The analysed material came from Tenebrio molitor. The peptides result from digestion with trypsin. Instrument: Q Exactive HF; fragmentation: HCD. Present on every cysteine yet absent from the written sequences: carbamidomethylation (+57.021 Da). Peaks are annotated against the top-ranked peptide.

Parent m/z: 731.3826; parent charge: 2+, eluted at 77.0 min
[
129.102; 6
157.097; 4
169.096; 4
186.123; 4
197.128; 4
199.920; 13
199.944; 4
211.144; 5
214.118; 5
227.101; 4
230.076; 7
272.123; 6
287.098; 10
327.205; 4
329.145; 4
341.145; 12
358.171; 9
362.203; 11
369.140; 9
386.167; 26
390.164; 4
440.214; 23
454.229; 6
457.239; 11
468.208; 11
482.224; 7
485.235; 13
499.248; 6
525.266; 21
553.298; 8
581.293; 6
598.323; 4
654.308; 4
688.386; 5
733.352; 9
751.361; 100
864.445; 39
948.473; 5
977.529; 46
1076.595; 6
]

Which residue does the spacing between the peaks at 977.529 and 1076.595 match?
The gap amounts to 99.066; the matching residue is valine (V) at residue mass 99.068.

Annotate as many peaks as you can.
{"y4": 362.203, "y5 +Y": 525.266, "y6 +E": 654.308, "y7 +P": 751.361, "y8 +L": 864.445, "y9 +L": 977.529, "y10 +V": 1076.595, "b2 +VG": 157.097, "b3 +D": 272.123, "b4 +N": 386.167, "b5 +V": 485.235, "b6 +L": 598.323, "y7-H2O": 733.352, "b4-NH3": 369.140, "b5-NH3": 468.208, "b6-NH3": 581.293, "a2": 129.102, "a4": 358.171, "a5": 457.239, "int NV-CO": 186.123, "int LP": 211.144, "int NV": 214.118, "int PE": 227.101, "int DN": 230.076, "int GDN": 287.098, "int NVL": 327.205, "int DNV": 329.145, "int PEY": 390.164}

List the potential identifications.
VGDNVLLPEYGGTK
Reliability: 99%